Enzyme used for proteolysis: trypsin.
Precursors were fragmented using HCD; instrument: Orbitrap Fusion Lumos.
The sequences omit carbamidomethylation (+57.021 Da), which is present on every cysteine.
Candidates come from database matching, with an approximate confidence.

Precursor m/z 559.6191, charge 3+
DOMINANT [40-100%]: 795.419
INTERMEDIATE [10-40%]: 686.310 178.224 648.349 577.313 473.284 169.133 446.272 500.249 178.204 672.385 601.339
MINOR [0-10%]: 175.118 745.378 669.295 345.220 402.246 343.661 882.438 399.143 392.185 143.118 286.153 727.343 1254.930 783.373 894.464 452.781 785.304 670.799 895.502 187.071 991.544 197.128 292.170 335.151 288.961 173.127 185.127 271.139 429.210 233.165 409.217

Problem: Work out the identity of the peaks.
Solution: 175.118 is y1 +R; 345.220 is y3 +GL; 446.272 is y4 +T; 577.313 is y5 +M; 648.349 is y6 +A; 795.419 is y7 +F; 991.544 is y9 +PV; 187.071 is b2 +GE; 429.210 is b3 +K[+114.0429]; 686.310 is b5 +EQ; 343.661 is b5++; 783.373 is b6 +P; 392.185 is b6++; 882.438 is b7 +V; 669.295 is b5-NH3; 335.151 is b5-NH3++; 169.133 is internal PV-CO; 197.128 is internal PV; 500.249 is internal K[+114.0429]EQ

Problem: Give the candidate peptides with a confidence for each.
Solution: GEK[+114.0429]EQPVFAMTGLR, probability 99%

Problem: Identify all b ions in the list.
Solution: b2, b3, b5, b6 and b7.

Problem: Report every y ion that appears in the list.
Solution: y1, y3, y4, y5, y6, y7 and y9.

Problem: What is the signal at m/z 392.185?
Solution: For m/z 392.185, the assignment is b6++: the first 6 residues (GEKEQP), charge 2+.